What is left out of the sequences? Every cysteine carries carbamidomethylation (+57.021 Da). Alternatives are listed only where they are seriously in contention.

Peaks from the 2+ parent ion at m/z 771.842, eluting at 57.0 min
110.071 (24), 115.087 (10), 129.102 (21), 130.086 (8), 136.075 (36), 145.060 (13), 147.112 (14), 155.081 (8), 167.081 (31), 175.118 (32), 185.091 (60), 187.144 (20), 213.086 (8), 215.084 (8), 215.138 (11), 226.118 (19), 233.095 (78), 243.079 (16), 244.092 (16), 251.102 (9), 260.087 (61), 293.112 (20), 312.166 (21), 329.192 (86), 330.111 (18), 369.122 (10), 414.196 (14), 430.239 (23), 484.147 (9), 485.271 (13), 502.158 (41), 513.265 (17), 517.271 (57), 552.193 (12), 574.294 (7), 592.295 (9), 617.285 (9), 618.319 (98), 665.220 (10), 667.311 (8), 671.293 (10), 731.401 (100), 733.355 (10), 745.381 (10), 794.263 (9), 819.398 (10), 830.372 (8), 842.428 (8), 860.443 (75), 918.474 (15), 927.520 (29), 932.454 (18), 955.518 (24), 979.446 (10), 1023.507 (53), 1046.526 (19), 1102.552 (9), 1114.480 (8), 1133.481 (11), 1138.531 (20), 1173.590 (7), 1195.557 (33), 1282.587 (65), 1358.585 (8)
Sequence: EMSGDYELTSTPGR (prob. 99%)
Molecular formula: C63H99N17O26S
Calculated monoisotopic mass: 1541.6668 Da
Protein: Protein AMBP (LOC115593154, A0A671WGZ9)
Location: 118-131
Taxon: Sparus aurata
Neutral mass: 1541.669 Da
Residues the ladder does not order: E1-M2, P12-G13
Labelled peaks: y7 731.401 | y6 618.319 | y3 329.192 | a2 233.095 | y8 860.443 | y12 1282.587 | internal SGD 260.087 | y5 517.271 | y9 1023.507 | b5-H2O 502.158 | imm(Y) 136.075 | y11 1195.557 | y1 175.118 | y4 430.239 | y3-NH3 312.166 | y10 1138.531 | internal LT-CO 187.144 | internal YE 293.112 | b3-H2O 330.111 | b2-H2O 243.079 | internal SG 145.060 | internal LT 215.138 | b6-H2O 665.220 | b7-H2O 794.263 | internal PG 155.081 | y8-H2O 842.428

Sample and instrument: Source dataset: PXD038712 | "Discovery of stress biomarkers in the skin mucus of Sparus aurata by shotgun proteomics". Species of origin: Sparus aurata. Conditions of this sample: material: skin mucus; treatment: hypoxia. Proteolysis: trypsin. Source instrument: Q Exactive.